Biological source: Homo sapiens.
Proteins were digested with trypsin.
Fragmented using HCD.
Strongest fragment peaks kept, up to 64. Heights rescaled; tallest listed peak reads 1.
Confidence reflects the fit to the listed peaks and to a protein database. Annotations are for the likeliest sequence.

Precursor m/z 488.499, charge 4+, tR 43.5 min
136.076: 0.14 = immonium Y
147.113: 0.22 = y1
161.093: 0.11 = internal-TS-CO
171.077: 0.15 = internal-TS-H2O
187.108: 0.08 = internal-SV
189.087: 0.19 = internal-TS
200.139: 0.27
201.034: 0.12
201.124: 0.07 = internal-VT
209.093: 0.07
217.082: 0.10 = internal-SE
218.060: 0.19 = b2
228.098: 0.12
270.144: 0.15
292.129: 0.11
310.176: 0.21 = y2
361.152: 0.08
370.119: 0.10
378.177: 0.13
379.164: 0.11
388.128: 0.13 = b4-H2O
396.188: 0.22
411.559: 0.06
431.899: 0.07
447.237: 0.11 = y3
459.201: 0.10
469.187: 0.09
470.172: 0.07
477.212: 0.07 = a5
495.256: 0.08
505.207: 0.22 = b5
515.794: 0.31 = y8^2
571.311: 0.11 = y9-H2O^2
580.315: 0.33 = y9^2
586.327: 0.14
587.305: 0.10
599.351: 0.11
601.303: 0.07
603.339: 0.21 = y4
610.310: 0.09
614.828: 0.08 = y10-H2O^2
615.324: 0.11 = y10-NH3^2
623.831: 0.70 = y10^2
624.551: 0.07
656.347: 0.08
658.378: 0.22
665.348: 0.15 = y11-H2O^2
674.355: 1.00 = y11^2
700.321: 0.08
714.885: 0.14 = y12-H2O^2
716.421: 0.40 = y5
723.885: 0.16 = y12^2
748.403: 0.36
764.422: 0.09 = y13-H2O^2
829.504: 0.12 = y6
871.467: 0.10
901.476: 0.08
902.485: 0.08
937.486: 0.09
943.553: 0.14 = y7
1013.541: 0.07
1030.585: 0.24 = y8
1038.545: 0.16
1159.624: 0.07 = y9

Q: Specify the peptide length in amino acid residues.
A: 17 residues.

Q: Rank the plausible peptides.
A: GC[Carbamidomethyl]TSVVTSESNIIRHYK (0.99)

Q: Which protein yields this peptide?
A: Zinc finger protein 292 (ZNF292, O60281), residues 2392 to 2408.

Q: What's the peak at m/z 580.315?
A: m/z 580.315 is due to y9^2, that is, the last 9 residues (ESNIIRHYK), charge 2+.